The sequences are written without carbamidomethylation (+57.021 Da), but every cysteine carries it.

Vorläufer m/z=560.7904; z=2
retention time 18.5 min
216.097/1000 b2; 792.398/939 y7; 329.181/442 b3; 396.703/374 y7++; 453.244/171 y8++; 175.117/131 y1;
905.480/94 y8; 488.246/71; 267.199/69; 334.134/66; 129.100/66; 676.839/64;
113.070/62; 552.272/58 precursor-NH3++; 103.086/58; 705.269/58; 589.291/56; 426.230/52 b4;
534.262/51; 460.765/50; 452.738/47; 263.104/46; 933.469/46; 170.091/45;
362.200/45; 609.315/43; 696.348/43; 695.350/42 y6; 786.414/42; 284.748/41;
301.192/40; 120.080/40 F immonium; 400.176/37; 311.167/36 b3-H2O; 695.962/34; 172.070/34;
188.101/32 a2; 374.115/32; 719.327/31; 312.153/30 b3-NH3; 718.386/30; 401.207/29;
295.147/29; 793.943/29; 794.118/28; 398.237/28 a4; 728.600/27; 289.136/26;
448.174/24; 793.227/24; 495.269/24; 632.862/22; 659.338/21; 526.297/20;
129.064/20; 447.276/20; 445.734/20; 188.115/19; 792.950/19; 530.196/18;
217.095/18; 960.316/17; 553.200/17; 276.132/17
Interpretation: TNLPSNTAFR
Match confidence: fairly high
Molecular formula: C48H77N15O16; Theoretical neutral mass: 1119.5673 Da; Error: -0.9 ppm; Matched intensity: 66%; Cleavages seen: 4 of 9; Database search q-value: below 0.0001; Order taken from the database: T1-N2, S5-F9

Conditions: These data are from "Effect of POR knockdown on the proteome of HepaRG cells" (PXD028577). The sample comes from Homo sapiens. Conditions of this sample: strain: HepaRG; material: differentiated HepaRG cells; genotype: vector control. Proteins were proteolysed with trypsin. What were the spectra measured on? 6550 iFunnel Q-TOF LC/MS.